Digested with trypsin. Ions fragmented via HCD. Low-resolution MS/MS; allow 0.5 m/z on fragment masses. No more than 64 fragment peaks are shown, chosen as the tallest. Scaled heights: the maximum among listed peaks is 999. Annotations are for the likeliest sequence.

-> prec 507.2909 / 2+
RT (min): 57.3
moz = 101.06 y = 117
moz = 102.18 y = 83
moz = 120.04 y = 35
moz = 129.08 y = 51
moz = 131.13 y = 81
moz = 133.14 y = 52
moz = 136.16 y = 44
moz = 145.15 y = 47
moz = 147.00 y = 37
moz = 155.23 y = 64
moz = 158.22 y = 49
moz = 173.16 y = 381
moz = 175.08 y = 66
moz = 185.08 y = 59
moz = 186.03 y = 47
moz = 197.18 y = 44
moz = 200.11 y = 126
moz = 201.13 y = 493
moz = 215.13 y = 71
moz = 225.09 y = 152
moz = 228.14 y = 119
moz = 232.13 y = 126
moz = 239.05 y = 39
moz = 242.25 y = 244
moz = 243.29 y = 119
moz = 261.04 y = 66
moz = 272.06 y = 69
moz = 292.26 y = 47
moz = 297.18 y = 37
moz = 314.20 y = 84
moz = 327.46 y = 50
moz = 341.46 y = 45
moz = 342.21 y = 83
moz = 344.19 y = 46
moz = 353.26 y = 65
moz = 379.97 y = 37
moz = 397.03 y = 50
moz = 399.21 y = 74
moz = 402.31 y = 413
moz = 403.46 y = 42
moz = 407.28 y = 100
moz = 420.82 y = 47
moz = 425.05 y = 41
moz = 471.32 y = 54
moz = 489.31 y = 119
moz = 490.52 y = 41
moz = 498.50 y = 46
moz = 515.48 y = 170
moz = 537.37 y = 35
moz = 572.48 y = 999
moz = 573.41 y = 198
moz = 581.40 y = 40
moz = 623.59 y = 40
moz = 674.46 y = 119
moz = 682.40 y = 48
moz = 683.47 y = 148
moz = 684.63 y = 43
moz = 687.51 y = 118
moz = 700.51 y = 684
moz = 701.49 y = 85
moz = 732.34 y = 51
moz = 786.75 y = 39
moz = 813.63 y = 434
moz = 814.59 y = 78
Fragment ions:
572.48  y6
700.51  y7
201.13  b2
813.63  y8
402.31  y4
173.16  a2
573.41  y6 13C
515.48  y5
683.47  y7-NH3
232.13  y2
407.28  y8 2+
701.49  y7 13C
314.20  b3
814.59  y8 13C
471.32  a5
158.22  y1-NH3
684.63  y7-NH3 13C
403.46  y4 13C
Sequences that fit:
#1 AELQGLGLGR | 99%
Modified residues: none
Monoisotopic mass: 1012.5665 Da
Bonds covered: 6 of 9
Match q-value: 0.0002
Protein: Glycine--tRNA ligase (glyQS, Q9RSR5)
Taxon: Deinococcus radiodurans
Precursor neutral mass: 1012.567 Da